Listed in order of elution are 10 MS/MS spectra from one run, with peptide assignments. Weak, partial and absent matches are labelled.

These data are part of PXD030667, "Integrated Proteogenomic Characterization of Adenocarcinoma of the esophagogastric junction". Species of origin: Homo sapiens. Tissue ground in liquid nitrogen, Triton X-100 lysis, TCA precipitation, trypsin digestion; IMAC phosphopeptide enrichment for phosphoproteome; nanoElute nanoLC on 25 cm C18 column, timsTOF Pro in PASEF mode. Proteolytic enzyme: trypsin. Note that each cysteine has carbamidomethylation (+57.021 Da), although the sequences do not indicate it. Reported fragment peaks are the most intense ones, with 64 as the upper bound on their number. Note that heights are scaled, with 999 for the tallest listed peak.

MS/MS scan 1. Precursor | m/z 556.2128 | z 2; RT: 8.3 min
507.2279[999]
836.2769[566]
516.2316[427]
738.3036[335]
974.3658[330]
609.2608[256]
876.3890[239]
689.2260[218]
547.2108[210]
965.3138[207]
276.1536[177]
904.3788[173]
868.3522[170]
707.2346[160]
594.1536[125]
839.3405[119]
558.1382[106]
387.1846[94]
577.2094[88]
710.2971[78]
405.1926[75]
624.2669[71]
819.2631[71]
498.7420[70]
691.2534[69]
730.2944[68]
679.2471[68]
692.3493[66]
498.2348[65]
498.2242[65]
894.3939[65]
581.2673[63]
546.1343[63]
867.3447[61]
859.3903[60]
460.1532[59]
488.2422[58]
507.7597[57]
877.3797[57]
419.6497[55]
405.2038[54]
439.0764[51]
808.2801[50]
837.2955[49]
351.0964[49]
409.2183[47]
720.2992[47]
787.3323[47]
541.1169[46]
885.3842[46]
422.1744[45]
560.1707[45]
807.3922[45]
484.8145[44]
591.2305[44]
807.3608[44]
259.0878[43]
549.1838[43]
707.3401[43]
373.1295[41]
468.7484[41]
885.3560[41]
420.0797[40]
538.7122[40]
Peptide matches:
1. HS[+79.9663]DSSLEEK (prob. 0.95)
Marked peaks:
  276.15 y2 +EK
  405.19 y3 +E
  692.35 y6 +SSL
  807.36 y7 +D
  974.37 y8 +S[+79.9663]
  594.15 b5
  707.23 b6 +L
  836.28 b7 +E
  965.31 b8 +E
  387.18 y3-H2O
  876.39 y8-H3PO4
  609.26 b6-H3PO4
  689.23 b6-H2O
  738.30 b7-H3PO4
  867.34 b8-H3PO4
  808.28 a7
  507.23 prec-H3PO4++
  547.21 prec-H2O++

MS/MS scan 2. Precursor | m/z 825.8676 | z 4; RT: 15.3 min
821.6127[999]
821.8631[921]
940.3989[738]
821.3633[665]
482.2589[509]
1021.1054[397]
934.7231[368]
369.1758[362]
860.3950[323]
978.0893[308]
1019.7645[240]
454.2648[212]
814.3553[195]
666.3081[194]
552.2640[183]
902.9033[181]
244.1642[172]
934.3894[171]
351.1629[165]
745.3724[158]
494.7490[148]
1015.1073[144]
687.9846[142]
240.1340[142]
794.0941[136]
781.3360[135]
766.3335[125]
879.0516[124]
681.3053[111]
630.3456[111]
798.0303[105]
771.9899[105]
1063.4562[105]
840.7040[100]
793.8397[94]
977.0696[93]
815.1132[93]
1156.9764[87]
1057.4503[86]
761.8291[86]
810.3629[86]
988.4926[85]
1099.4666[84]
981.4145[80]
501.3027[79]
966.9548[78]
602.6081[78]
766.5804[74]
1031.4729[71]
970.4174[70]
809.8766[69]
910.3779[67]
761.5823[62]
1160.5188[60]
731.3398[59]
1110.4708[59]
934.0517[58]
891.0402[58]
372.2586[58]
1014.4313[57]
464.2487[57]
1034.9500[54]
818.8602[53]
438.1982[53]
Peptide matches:
1. IYGCALPPGSSEGSEGEDDDYLPDNVTFAPK (prob. 0.60)
2. another sequence or form (prob. 0.40)
Marked peaks:
  244.16 y2 +PK
  988.49 y9
  494.75 y9++
  1034.95 y19++
  1099.47 y20++ +E
  821.36 prec-H2O++++
  821.61 prec-NH3++++
  821.86 prec-NH3++++ 13C

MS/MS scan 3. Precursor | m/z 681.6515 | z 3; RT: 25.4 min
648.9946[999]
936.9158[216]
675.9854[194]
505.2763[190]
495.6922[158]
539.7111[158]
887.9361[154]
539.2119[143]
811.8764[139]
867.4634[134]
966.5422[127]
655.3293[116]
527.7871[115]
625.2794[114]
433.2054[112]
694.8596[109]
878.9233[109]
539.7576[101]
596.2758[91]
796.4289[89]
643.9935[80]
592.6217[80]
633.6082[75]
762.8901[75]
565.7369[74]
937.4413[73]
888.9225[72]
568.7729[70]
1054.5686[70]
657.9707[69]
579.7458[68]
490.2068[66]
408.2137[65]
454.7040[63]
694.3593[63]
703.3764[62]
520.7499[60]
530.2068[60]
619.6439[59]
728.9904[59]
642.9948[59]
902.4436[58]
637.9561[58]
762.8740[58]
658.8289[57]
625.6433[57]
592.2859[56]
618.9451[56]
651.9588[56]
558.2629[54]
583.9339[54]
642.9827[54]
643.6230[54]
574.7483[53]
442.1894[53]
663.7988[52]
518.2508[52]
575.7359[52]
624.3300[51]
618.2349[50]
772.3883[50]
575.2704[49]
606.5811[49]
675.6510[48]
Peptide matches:
1. AVSYHAS[+79.9663]GHSVAYKPGGFK (prob. 0.95)
Marked peaks:
  505.28 y5
  796.43 y7 +YK
  867.46 y8 +A
  966.54 y9 +V
  624.33 y12++ +GHS
  811.88 y15++ +HAS[+79.9663]
  936.92 y17++ +SY
  657.97 y18+++ +V
  558.26 b5
  495.69 b9++
  539.21 b10++ +S
  658.83 y13-H3PO4++
  694.36 y14-H3PO4++
  762.89 y15-H3PO4++
  887.94 y17-H3PO4++
  530.21 b10-H2O++
  539.76 b11-H3PO4++
  579.75 b11-H2O++
  575.27 b12-H3PO4++
  648.99 prec-H3PO4+++
  675.65 prec-H2O+++
  675.99 prec-NH3+++
  539.71 b10++ 13C

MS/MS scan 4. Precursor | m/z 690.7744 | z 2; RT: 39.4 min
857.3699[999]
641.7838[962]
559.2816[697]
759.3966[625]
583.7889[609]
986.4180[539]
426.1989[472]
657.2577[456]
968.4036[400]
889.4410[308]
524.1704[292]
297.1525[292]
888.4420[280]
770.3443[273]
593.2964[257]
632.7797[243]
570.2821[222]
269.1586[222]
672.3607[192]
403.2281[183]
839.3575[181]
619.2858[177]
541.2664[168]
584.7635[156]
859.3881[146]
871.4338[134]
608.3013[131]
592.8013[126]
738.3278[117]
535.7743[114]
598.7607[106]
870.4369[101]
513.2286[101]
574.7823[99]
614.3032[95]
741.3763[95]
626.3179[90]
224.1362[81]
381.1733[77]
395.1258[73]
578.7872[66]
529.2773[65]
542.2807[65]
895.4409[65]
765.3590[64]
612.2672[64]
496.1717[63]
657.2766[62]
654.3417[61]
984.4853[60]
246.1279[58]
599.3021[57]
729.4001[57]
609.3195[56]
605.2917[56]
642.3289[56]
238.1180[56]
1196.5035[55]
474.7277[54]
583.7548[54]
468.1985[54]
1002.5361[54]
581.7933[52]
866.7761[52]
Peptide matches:
1. NS[+79.9663]LESISS[+79.9663]IDR (prob. 0.90)
2. NS[+79.9663]LESIS[+79.9663]SIDR (prob. 0.10)
Marked peaks (best match):
  403.23 y3 +IDR
  657.26 y5 +SS[+79.9663]
  770.34 y6 +I
  857.37 y7 +S
  986.42 y8 +E
  395.13 b3 +NS[+79.9663]L
  524.17 b4 +E
  559.28 y5-H3PO4
  672.36 y6-H3PO4
  759.40 y7-H3PO4
  839.36 y7-H2O
  888.44 y8-H3PO4
  968.40 y8-H2O
  584.76 y10-H3PO4++
  297.15 b3-H3PO4
  426.20 b4-H3PO4
  513.23 b5-H3PO4
  626.32 b6-H3PO4
  641.78 prec-H3PO4++
  889.44 y8-H3PO4 13C

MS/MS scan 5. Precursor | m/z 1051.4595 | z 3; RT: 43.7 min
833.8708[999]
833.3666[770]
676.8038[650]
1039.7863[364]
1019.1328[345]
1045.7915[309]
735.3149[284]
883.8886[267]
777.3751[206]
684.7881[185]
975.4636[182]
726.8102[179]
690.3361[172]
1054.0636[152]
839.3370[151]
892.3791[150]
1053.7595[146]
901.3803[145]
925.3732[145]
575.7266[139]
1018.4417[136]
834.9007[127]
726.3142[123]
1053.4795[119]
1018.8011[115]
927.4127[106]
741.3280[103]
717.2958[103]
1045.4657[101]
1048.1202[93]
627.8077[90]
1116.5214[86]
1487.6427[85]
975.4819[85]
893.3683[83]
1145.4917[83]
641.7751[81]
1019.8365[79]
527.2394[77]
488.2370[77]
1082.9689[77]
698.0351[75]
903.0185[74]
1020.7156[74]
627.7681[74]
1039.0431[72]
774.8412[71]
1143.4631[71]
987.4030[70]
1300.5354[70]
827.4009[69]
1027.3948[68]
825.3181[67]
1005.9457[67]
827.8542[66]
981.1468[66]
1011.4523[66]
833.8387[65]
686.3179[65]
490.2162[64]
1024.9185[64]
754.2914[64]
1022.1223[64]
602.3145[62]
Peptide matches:
1. RNS[+79.9663]VDTATSSSLSTPSEPLS[+79.9663]PTSSLGEER (prob. 0.40)
2. RNSVDT[+79.9663]ATSSSLSTPSEPLS[+79.9663]PTSSLGEER (prob. 0.20)
3. RNSVDTAT[+79.9663]SSSLSTPSEPLS[+79.9663]PTSSLGEER (prob. 0.15)
4. another sequence or form (prob. 0.25)
Marked peaks (best match):
  490.22 y4
  690.34 y6 +SL
  777.38 y7 +S
  975.46 y9 +PT
  488.24 y9++
  676.80 y12++ +PLS[+79.9663]
  741.33 y13++ +E
  833.37 y15++ +PS
  883.89 y16++ +T
  927.41 y17++ +S
  925.37 b8
  1487.64 b14
  1005.95 b19++
  627.81 y12-H3PO4++
  834.90 y16-H3PO4++
  827.40 b8-H3PO4
  684.79 b13-H2O++
  735.31 b14-H2O++
  827.85 b16-NH3++
  892.38 b17-NH3++
  1018.80 prec-H3PO4+++
  1045.79 prec-NH3+++
  833.87 y15++ 13C
  1019.13 prec-H3PO4+++ 13C

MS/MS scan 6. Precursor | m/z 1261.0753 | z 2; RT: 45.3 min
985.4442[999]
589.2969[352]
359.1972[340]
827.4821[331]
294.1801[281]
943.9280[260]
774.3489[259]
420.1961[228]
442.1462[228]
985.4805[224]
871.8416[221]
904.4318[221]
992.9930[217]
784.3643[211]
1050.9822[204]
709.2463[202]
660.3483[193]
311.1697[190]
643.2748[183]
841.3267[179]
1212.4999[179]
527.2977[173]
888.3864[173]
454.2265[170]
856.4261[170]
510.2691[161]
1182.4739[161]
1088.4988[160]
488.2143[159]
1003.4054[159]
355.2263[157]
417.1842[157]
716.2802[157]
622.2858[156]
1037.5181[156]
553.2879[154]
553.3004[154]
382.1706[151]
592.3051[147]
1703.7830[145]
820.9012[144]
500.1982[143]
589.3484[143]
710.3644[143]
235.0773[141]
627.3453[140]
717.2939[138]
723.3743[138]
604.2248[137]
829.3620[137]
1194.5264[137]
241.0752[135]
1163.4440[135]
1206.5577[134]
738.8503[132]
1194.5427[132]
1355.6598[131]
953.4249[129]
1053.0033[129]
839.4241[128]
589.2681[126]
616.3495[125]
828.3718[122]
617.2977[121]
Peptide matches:
1. SM[+15.9949]VSPVPS[+79.9663]PTGTISVPNSCPASPR (prob. 0.60)
2. SM[+15.9949]VSPVPSPTGTIS[+79.9663]VPNSCPASPR (prob. 0.20)
3. SM[+15.9949]VSPVPSPTGT[+79.9663]ISVPNSCPASPR (prob. 0.05)
4. another sequence or form (prob. 0.15)
Marked peaks (best match):
  359.20 y3 +SPR
  527.30 y5 +PA
  774.35 y7 +SC
  888.39 y8 +N
  985.44 y9 +P
  820.90 y16++
  1050.98 y20++
  235.08 b2 +SM[+15.9949]
  617.30 b6
  510.27 y5-NH3
  943.93 y18-H2O++
  454.23 b5-CH4SO
  589.30 a6
  294.18 int(PVP)
  311.17 int(VPN)

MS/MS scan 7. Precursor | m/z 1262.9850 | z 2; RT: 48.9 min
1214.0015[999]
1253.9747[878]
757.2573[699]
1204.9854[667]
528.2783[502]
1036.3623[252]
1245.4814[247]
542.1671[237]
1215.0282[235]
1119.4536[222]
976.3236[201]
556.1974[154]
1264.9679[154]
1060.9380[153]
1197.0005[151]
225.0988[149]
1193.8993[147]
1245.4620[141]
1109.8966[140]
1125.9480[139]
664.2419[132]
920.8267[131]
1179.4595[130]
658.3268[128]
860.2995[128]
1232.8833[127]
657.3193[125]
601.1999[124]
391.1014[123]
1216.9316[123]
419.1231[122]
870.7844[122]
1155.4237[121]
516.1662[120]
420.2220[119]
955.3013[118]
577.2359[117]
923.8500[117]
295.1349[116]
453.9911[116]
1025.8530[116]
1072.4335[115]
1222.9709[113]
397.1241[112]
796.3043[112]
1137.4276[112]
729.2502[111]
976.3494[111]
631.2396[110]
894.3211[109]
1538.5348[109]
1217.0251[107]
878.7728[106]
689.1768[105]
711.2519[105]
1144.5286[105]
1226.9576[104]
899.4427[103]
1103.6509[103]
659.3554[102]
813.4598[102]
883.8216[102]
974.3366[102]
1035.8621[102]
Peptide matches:
1. ECDHSQTDS[+79.9663]LEDEEIEAFYK (prob. 0.40)
2. ECDHSQT[+79.9663]DSLEDEEIEAFYK (prob. 0.30)
3. ECDHS[+79.9663]QTDSLEDEEIEAFYK (prob. 0.20)
Marked peaks (best match):
  528.28 y4
  657.32 y5 +E
  899.44 y7 +EI
  1060.94 y17++
  542.17 b4
  757.26 b6 +SQ
  1155.42 b10-H3PO4
  1025.85 b17-H2O++
  1214.00 prec-H3PO4++
  1253.97 prec-H2O++

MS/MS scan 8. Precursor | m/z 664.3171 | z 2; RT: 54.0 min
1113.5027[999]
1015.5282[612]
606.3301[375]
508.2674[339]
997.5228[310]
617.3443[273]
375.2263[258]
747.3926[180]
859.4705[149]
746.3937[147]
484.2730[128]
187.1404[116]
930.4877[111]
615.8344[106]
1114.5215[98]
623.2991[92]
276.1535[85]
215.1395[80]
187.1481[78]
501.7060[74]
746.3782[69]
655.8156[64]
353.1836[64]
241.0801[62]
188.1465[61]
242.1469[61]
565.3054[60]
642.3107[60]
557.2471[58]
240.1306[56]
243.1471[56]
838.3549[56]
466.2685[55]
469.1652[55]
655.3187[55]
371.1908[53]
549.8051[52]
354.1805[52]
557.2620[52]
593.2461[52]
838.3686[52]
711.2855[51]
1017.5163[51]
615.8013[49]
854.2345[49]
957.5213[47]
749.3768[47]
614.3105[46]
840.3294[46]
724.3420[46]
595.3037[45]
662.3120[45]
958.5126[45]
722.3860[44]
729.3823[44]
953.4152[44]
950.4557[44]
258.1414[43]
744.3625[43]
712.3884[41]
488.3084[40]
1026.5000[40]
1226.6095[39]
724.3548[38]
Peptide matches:
1. TISS[+79.9663]LEEIVEK (prob. 0.70)
2. TIS[+79.9663]SLEEIVEK (prob. 0.30)
Marked peaks (best match):
  276.15 y2 +EK
  375.23 y3 +V
  488.31 y4 +I
  617.34 y5 +E
  746.39 y6 +E
  859.47 y7 +L
  1113.50 y9 +SS[+79.9663]
  557.26 y9++
  1226.61 y10 +I
  215.14 b2 +TI
  469.17 b4 +SS[+79.9663]
  711.29 b6 +LE
  840.33 b7 +E
  953.42 b8 +I
  258.14 y2-H2O
  1015.53 y9-H3PO4
  508.27 y9-H3PO4++
  371.19 b4-H3PO4
  484.27 b5-H3PO4
  187.14 a2
  655.32 prec-H2O++
  655.82 prec-NH3++

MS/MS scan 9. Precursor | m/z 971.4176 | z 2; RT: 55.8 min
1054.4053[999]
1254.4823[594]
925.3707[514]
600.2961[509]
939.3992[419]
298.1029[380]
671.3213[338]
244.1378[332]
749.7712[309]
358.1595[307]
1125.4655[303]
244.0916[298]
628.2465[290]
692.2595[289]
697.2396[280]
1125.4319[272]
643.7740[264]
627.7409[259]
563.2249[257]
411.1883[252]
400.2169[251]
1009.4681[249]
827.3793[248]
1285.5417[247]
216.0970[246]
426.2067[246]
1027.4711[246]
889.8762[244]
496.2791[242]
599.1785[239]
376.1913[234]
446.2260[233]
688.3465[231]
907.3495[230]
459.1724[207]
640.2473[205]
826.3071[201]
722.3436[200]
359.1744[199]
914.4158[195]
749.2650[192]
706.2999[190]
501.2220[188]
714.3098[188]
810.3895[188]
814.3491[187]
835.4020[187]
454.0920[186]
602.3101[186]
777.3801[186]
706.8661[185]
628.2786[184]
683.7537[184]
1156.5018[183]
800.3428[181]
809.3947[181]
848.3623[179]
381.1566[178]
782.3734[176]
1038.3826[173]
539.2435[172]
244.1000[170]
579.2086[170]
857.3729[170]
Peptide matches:
1. ITVNGDS[+79.9663]SAEAEELANEI (prob. 0.50)
2. ITVNGDSS[+79.9663]AEAEELANEI (prob. 0.35)
Marked peaks (best match):
  446.23 y4
  688.35 y6 +EL
  600.30 b6
  925.37 b9 +S[+79.9663]SA
  1054.41 b10 +E
  1125.43 b11 +A
  1254.48 b12 +E
  358.16 y3-NH3
  671.32 y6-NH3
  827.38 b9-H3PO4
  907.35 b9-H2O
  1027.47 b11-H3PO4
  1156.50 b12-H3PO4
  1285.54 b13-H3PO4
  454.09 int(NGDS[+79.9663])
  459.17 int(EAEE)

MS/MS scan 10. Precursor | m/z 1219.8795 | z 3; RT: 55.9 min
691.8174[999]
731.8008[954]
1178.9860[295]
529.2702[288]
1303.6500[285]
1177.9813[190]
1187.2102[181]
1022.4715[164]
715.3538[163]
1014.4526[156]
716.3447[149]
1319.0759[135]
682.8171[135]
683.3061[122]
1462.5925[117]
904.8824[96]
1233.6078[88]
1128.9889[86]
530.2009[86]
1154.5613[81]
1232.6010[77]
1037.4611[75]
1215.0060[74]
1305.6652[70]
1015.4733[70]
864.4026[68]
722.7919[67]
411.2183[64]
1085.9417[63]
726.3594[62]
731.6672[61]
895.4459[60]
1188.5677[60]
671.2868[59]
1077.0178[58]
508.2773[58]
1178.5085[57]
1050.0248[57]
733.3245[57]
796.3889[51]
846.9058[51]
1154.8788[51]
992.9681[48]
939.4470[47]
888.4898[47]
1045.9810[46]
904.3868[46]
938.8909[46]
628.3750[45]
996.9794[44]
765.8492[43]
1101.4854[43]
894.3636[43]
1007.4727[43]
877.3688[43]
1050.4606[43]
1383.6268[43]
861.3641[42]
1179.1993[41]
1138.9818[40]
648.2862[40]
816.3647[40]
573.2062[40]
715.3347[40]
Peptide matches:
1. APELPSGSGPEPLAPSPVS[+79.9663]PTFPPS[+79.9663]SPSDWPQER (prob. 0.55)
2. APELPSGSGPEPLAPSPVS[+79.9663]PTFPPSS[+79.9663]PSDWPQER (prob. 0.30)
3. another sequence or form (prob. 0.15)
Marked peaks (best match):
  529.27 y4
  715.35 y5 +W
  1014.45 y8 +PSD
  1101.49 y9 +S
  1462.59 y12 +PPS[+79.9663]
  731.80 y12++
  904.39 y15++ +PTF
  1085.94 y18++ +PVS[+79.9663]
  1177.98 y20++ +PS
  411.22 b4
  508.28 b5 +P
  796.39 b9
  1022.47 b11 +PE
  1232.60 b13 +PL
  1303.65 b14 +A
  682.82 y12-H3PO4++
  722.79 y12-H2O++
  938.89 y16-H3PO4++
  1128.99 y20-H3PO4++
  1187.21 prec-H3PO4+++
  904.88 y15++ 13C
  1233.61 b13 13C